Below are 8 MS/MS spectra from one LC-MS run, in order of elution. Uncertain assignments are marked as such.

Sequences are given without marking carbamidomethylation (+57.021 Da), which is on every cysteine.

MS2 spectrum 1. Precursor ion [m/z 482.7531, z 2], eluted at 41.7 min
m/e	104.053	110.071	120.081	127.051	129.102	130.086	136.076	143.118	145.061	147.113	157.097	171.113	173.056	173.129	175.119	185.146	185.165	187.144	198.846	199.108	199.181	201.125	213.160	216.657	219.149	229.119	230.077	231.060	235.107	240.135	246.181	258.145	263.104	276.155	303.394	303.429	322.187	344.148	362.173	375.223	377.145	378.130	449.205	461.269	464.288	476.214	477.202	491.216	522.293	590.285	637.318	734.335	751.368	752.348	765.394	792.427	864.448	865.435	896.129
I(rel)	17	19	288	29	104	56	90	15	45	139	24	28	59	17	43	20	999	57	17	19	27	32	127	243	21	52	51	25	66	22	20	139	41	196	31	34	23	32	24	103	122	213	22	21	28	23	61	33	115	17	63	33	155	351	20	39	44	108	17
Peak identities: 185.165 a2 | 752.348 y6 | 120.081 imm F | 378.130 internal-N[Deamidated]DF | 276.155 y2 | 258.145 y2-H2O | 147.113 y1 | 213.160 b2 | 522.293 y4 | 865.435 y7 | 129.102 y1-H2O | 375.223 y3 | 235.107 internal-DF-CO | 637.318 y5 | 477.202 internal-N[Deamidated]DFV | 130.086 y1-NH3 | 229.119 internal-IN[Deamidated] | 263.104 internal-DF | 734.335 y6-H2O | 491.216 internal-IN[Deamidated]DF | 344.148 internal-IN[Deamidated]D | 201.125 internal-IN[Deamidated]-CO | 231.060 internal-N[Deamidated]D | 362.173 internal-DFV | 590.285 b5
Peptide call: VIN[Deamidated]DFVEK, firm
Calculated monoisotopic mass: 963.4913 Da | Share of listed intensity explained: 70% | Bond coverage: 7 of 7 | Precursor neutral mass: 963.492 Da

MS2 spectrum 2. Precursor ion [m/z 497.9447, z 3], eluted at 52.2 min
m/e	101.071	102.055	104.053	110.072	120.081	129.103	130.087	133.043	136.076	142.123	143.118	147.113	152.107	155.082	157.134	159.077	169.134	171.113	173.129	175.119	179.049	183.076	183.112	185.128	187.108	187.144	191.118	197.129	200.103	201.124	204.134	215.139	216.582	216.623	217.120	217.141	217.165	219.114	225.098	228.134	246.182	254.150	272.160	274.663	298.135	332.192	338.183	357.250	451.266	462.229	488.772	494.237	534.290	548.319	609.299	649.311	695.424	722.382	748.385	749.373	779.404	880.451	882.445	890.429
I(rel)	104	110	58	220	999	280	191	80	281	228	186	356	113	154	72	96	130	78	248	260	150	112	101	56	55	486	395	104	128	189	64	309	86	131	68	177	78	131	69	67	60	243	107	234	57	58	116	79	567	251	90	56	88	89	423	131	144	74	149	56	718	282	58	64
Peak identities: 451.266 b4 | 147.113 y1 | 129.103 y1-H2O | 274.663 b5++ | 110.072 imm H | 130.087 y1-NH3 | 748.385 y7 | 649.311 y6 | 338.183 b3 | 101.071 imm Q | 548.319 b5 | 534.290 y5 | 225.098 b2 | 204.134 y2 | 332.192 y3 | 187.108 y2-NH3
Peptide call: HSLLPPVVDTTQGK, firm
Calculated monoisotopic mass: 1490.8093 Da | Share of listed intensity explained: 24% | Bond coverage: 10 of 13 | Taxon: Mus musculus | Precursor neutral mass: 1490.812 Da | Cleavage: one end was not made by the enzyme

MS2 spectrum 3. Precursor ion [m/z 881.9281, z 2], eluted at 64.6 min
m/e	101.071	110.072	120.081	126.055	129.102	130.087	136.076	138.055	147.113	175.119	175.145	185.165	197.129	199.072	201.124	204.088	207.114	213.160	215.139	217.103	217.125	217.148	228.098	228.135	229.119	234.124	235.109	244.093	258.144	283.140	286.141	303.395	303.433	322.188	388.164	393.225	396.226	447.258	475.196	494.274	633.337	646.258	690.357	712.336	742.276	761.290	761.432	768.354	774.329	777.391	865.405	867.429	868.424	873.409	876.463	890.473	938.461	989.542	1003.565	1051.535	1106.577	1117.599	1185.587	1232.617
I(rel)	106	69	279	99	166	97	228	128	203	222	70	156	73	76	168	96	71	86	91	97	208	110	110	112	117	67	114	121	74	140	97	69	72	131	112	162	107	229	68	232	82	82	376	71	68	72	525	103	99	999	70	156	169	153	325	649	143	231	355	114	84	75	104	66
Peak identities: 761.432 y7 | 876.463 y8 | 120.081 imm F | 494.274 y4 | 989.542 y9 | 175.119 y1 | 393.225 y3 | 873.409 precursor-NH3++ | 322.188 y2 | 235.109 b2 | 388.164 b3 | 101.071 imm Q | 774.329 b7 | 286.141 internal-LDG | 646.258 b6 | 1117.599 y10 | 712.336 b14-H2O++ | 207.114 a2 | 110.072 imm H | 475.196 b4
Peptide call: FSH[Oxidation]SGNQLDGPITAFR, good
Calculated monoisotopic mass: 1761.8434 Da | Share of listed intensity explained: 32% | Bond coverage: 11 of 15 | Taxon: Mus musculus | Precursor neutral mass: 1761.842 Da

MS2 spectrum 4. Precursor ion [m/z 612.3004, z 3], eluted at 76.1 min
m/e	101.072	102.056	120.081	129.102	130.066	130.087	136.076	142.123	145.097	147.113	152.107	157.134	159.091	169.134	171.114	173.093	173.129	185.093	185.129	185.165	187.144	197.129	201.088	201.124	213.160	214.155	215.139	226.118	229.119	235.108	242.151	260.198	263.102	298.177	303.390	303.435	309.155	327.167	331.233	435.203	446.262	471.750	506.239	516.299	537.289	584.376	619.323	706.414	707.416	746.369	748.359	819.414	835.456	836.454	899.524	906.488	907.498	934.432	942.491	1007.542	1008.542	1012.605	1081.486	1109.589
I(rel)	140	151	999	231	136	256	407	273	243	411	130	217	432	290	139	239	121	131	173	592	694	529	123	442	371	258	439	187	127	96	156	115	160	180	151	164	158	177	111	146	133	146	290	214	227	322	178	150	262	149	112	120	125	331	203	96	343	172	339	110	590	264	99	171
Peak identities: 120.081 imm F | 159.091 imm W | 147.113 y1 | 506.239 y4 | 214.155 a2 | 130.087 y1-NH3 | 129.102 y1-H2O | 619.323 y5 | 327.167 internal-PQT | 934.432 y8 | 309.155 internal-PQT-H2O | 242.151 b2 | 102.056 imm E | 435.203 y3 | 101.072 a1 | 819.414 y7 | 748.359 y6 | 1081.486 y9
Peptide call: QIPQTWFDAELACQK, firm
Calculated monoisotopic mass: 1833.8720 Da | Share of listed intensity explained: 29% | Bond coverage: 9 of 14 | Taxon: Mus musculus | Precursor neutral mass: 1833.879 Da | Cleavage: one end was not made by the enzyme

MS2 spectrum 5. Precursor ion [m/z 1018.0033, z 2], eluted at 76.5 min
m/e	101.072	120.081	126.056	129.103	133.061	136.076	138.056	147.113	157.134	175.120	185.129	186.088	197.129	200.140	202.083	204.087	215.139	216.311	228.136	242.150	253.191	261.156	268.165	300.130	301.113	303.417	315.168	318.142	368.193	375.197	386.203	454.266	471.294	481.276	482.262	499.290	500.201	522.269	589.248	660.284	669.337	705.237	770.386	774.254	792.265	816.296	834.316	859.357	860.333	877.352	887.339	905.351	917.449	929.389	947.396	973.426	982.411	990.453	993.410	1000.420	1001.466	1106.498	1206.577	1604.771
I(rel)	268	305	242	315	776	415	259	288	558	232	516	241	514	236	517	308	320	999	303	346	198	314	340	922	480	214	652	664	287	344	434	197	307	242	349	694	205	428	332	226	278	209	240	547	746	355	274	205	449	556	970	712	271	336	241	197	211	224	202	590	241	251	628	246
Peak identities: 300.130 y3-H2O | 133.061 y1 | 499.290 b5 | 318.142 y3 | 315.168 internal-LSN | 157.134 a2 | 185.129 b2 | 301.113 y3-NH3 | 386.203 b4 | 136.076 imm Y | 482.262 b5-NH3 | 471.294 a5 | 368.193 b4-H2O | 101.072 imm Q | 1604.771 b14 | 481.276 b5-H2O
Peptide call: ALSNLIDVYHNYSNIQGN, good
Calculated monoisotopic mass: 2033.9807 Da | Share of listed intensity explained: 31% | Bond coverage: 6 of 17 | Taxon: Mus musculus | Precursor neutral mass: 2033.992 Da | Cleavage: one end was not made by the enzyme

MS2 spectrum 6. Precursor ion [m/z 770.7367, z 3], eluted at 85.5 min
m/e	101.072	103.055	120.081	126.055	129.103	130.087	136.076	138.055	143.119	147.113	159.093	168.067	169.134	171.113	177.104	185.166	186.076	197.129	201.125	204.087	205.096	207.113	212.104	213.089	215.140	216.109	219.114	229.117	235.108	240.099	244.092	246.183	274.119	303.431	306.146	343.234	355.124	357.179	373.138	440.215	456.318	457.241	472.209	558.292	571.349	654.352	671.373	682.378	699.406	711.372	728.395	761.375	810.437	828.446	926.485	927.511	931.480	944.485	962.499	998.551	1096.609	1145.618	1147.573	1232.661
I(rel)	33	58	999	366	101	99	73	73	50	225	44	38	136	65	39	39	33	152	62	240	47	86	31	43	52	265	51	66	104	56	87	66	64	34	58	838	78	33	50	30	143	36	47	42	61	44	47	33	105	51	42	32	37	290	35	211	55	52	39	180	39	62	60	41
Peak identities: 120.081 imm F | 343.234 y3 | 828.446 y7 | 147.113 y1 | 927.511 y8 | 998.551 y9 | 197.129 b2-H2O | 456.318 y4 | 699.406 y6 | 129.103 y1-H2O | 130.087 y1-NH3 | 244.092 internal-QD | 355.124 internal-EQD-H2O | 229.117 internal-VE | 246.183 y2 | 171.113 internal-LG | 201.125 internal-VE-CO | 1145.618 y10 | 571.349 y5 | 1147.573 b9-H2O | 215.140 b2 | 219.114 internal-FA | 711.372 b7-NH3 | 373.138 internal-EQD | 143.119 internal-LG-CO | 671.373 b6 | 205.096 internal-GF | 654.352 b6-NH3 | 728.395 b7 | 558.292 b5 | 177.104 internal-GF-CO | 810.437 y7-H2O | 457.241 b4 | 101.072 imm Q | 357.179 internal-VEQ | 682.378 y6-NH3 | 440.215 b4-NH3
Peptide call: LTNQTLGFS[HexNAc]FAVEQDIPVK, fair
Precursor neutral mass: 2309.188 Da

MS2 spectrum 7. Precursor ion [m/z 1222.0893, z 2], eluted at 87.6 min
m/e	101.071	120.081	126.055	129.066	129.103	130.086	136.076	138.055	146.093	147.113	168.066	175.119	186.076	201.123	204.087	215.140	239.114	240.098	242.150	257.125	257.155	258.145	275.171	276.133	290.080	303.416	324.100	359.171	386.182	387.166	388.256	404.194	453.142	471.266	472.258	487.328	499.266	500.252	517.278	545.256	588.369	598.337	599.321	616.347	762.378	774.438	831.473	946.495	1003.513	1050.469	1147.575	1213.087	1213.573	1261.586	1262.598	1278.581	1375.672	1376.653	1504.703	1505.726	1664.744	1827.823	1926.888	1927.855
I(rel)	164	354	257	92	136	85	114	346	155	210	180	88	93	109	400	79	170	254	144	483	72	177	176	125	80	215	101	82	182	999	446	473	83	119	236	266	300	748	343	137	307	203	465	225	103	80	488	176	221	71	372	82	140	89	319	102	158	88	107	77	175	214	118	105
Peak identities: 387.166 b3-NH3 | 500.252 b4-NH3 | 831.473 y7 | 257.125 b2 | 404.194 b3 | 599.321 b5-NH3 | 388.256 y3 | 1147.575 y11 | 120.081 imm F | 517.278 b4 | 1262.598 y12 | 588.369 y5 | 499.266 b4-H2O | 487.328 y4 | 240.098 b2-NH3 | 616.347 b5 | 1003.513 y9 | 1827.823 y16 | 147.113 y1 | 598.337 b5-H2O | 386.182 b3-H2O | 258.145 y2-NH3 | 275.171 y2 | 946.495 y8 | 1664.744 y15 | 239.114 b2-H2O | 101.071 a1 | 1375.672 y13 | 242.150 internal-LQ | 1213.573 precursor-NH3++ | 129.103 y1-H2O | 276.133 internal-QF | 1926.888 y17 | 136.076 imm Y | 201.123 internal-TV | 1504.703 y14 | 762.378 b6-NH3 | 1278.581 b10-H2O | 324.100 internal-YC | 130.086 y1-NH3 | 453.142 internal-YCE | 1213.087 precursor-H2O++ | 290.080 internal-CE | 774.438 y6 | 1050.469 b8-H2O
Peptide call: QQFLVYCEIDGSGN[Deamidated]GWTVLQK, firm
Calculated monoisotopic mass: 2442.1526 Da | Share of listed intensity explained: 79% | Bond coverage: 18 of 20 | Taxon: Mus musculus | Precursor neutral mass: 2442.164 Da

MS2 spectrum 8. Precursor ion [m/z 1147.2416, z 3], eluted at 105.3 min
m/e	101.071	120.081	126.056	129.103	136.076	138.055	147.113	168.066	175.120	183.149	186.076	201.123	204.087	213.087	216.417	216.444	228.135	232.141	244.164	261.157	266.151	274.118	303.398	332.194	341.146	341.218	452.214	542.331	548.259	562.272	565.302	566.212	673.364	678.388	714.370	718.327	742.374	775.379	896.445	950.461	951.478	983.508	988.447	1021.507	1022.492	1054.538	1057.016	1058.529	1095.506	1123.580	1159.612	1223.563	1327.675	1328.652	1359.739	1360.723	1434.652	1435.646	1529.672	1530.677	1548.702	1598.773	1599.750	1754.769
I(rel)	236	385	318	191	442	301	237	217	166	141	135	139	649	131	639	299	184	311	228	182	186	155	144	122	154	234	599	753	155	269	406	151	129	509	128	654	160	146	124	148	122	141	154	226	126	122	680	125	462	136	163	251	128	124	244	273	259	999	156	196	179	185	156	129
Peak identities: 1435.646 y13 | 1057.016 y20++ | 718.327 y13++ | 452.214 internal-PPAGE | 1095.506 y9 | 136.076 imm Y | 565.302 internal-PPAGEI | 232.141 y2 | 562.272 y5 | 1223.563 y11 | 101.071 imm Q | 341.218 internal-VQL | 266.151 internal-PPA | 175.120 y1 | 742.374 b8 | 548.259 y9++ | 341.146 internal-PN[Deamidated]GA | 983.508 b10 | 1327.675 b13
Peptide call: SAQLGDAVQLACLPPAGEILPN[Deamidated]GAPCYISGWGR, good
Calculated monoisotopic mass: 3438.6700 Da | Share of listed intensity explained: 40% | Bond coverage: 9 of 32 | Precursor neutral mass: 3438.703 Da

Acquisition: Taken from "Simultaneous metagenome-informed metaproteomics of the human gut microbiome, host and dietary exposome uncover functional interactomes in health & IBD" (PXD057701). The study covers Homo sapiens and Mus musculus. Digestion was done with trypsin. The fragments were produced by HCD.